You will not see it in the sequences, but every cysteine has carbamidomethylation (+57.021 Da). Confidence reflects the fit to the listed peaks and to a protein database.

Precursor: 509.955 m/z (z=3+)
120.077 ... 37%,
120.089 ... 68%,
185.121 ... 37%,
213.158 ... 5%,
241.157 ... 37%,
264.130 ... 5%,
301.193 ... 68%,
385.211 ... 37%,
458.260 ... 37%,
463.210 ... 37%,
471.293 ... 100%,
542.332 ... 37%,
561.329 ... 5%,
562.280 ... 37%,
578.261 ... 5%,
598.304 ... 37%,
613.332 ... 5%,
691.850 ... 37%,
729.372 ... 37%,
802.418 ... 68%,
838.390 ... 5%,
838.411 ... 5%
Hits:
1) (+26)-TISGVNFGLAAGLPGK [0.35]
Measured neutral mass: 1526.843 Da
Peak labels:
471.293: y5
301.193: y3
802.418: b8
241.157: b2
385.211: b4
542.332: y6
213.158: a2

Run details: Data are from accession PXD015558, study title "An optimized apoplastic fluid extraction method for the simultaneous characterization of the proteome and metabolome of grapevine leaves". Sampled organism(s): Vitis vinifera. Experimental condition: material: leaf apoplastic fluid; extract: apoplastic proteins, methanol/ammonium acetate precipitated, in-gel trypsin digest. The sample was digested using trypsin. What were the spectra measured on? TripleTOF 6600.